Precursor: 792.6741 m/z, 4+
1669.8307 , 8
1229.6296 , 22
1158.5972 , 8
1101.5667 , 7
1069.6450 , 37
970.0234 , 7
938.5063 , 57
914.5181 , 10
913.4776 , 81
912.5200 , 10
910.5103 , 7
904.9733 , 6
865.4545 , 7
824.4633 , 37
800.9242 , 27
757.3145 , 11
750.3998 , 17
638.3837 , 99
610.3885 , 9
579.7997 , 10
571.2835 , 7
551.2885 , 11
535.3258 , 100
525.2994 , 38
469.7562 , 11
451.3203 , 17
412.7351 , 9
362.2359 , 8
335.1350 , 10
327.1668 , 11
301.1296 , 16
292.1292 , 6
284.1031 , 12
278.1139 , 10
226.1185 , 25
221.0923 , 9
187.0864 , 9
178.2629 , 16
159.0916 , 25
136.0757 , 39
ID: [+304.2071]-GYIWNYGALPQTWEDPHLRDK[+304.2071]
Confidence: 0.99
Modified residues: a TMTpro tag on the N-terminus and a TMTpro tag on K21
Elemental formula: C135[13C]14H217N33[15N]4O39
Calculated monoisotopic mass: 3166.6485 Da
Precursor error: +5.9 ppm
Cleavages seen: 13 of 20
Species: Mus musculus
Observed mass: 3166.667 Da
Order not fixed by the main ion series: P10-Q11, W13-D15, P16-D20
Labelled peaks:
136.08,imm(Y)
159.09,imm(W)
221.09,internal YG
226.12,internal PQ
278.11,internal NY
292.13,internal YGA
301.13,internal WN
327.17,internal PQT
335.14,internal NYG
362.24,b1
451.32,y1
525.30,b2
535.33,y6(2+)
610.39,a3
638.38,b3
750.40,y9(2+)
757.31,internal PQTWED
800.92,y10(2+)
824.46,b4
904.97,y12-NH3(2+)
910.51,a5
913.48,y12(2+)
938.51,b5
970.02,y13(2+)
1069.65,y6
1101.57,b6
1158.60,b7
1229.63,b8

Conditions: Taxonomy: Mus musculus. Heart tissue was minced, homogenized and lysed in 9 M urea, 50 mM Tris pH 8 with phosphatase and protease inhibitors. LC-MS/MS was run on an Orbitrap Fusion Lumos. Conditions of this sample: material: heart. Cleavage enzyme: trypsin. Which instrument and fragmentation? Orbitrap Fusion Lumos and HCD.